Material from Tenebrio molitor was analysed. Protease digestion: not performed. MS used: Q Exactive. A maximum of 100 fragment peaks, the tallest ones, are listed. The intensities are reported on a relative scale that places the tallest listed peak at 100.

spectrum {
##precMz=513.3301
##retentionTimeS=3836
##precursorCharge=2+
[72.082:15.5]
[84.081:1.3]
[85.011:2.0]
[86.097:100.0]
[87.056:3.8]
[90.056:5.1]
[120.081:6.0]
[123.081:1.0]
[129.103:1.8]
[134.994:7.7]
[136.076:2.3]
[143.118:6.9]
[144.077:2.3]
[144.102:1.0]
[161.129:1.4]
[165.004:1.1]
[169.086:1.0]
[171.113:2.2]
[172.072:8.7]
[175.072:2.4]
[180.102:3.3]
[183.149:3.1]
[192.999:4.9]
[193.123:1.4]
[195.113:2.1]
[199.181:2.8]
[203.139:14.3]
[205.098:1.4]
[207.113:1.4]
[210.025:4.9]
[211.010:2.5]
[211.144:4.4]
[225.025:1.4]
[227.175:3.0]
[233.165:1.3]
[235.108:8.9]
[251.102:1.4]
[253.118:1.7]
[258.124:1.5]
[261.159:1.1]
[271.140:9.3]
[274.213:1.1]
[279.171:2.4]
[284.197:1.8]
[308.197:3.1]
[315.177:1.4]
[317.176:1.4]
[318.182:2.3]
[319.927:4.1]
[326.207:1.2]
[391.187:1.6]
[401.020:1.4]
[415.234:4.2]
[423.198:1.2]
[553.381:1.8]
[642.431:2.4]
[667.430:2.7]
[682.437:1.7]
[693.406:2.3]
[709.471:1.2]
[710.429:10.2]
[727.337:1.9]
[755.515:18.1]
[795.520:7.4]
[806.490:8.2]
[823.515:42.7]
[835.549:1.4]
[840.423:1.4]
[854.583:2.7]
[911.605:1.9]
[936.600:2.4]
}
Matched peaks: {"72.082": "imm(V)", "86.097": "imm(L/I)", "87.056": "a1", "90.056": "y1", "143.118": "GL-28 internal", "144.077": "a2", "171.113": "GL internal", "172.072": "b2", "199.181": "LL-28 internal", "203.139": "y2", "227.175": "LL internal", "271.140": "b3", "284.197": "GLL internal", "642.431": "y6", "682.437": "a7", "693.406": "b7-17", "710.429": "b7", "755.515": "y7", "795.520": "a8", "806.490": "b8-17", "823.515": "b8", "854.583": "y8", "911.605": "y9", "936.600": "b9"}
Proposed peptides:
1) NGVIRGLLLA (0.99)
Mods: none
Elemental formula: C46H84N14O12
Calculated mass: 1024.6393 Da
Error: +6.2 ppm
Share of listed intensity explained: 71%
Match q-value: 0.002
Protein match: 15-hydroxyprostaglandin dehydrogenase [NAD(+)] (GEV33_010552, A0A8J6HCM9)
Location: 108-117